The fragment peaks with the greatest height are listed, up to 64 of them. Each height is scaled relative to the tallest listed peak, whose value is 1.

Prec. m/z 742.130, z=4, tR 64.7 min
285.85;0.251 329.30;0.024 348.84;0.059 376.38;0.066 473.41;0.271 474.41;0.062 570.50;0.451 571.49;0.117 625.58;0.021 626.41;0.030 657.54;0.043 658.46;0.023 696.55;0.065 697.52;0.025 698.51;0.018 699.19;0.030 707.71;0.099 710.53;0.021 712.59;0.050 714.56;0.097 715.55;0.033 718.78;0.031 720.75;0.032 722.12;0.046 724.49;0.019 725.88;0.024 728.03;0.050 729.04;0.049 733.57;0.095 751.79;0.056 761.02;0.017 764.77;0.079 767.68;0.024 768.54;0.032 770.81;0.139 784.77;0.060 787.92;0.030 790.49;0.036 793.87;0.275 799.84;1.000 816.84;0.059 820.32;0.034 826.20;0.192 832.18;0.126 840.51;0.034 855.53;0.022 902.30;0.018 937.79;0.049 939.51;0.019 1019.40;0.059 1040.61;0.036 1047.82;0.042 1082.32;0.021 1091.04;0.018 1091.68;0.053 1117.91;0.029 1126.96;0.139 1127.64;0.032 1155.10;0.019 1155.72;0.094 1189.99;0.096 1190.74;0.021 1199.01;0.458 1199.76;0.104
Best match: VGEVC[Carbamidomethyl]HITC[Carbamidomethyl]K[TMT6plex]PEYAYGSAGSPPK[TMT6plex] (confident)
Mods: carbamidomethylation on C5, carbamidomethylation on C9, a TMT 6/10/11-plex tag on K10 and a TMT 6/10/11-plex tag on K23
Theoretical neutral mass: 2964.4879 Da
From protein: Peptidyl-prolyl cis-trans isomerase FKBP4 (FKBP4, Q02790)
Position in protein: 99-121
Organism: Homo sapiens
Neutral mass: 2964.491 Da
Residues whose order the peaks leave open: V1-K10, P11-G16, S17-A18
Fragment assignments: 285.85: y3++, 329.30: y4++, 376.38: y1, 473.41: y2, 474.41: y2 M+1, 570.50: y3, 571.49: y3 M+1, 657.54: y4, 658.46: y4 M+1, 696.55: y5-H2O, 707.71: b10++, 714.56: y5, 715.55: y5 M+1, 770.81: b19+++, 799.84: b20+++, 832.18: b21+++, 1047.82: b16++, 1126.96: b18++, 1189.99: b20-H2O++ or b20-NH3++, 1199.01: b20++

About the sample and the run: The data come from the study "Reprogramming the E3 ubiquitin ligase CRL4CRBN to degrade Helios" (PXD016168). The analysed material came from Homo sapiens. Sample conditions: run type: fraction series; strain: Jurkat; material: cells; health: T-cell acute lymphoblastic leukemia cell line; time: 4 hours; tmt channels: vehicle (DMSO) x3, ALV1 1 µM, ALV2 1 µM; fraction: 20. Peptides were produced with trypsin as the protease. Fragment spectra were generated by CID and measured on Orbitrap Fusion Lumos. The fragment scans are low resolution (about ±0.5 m/z).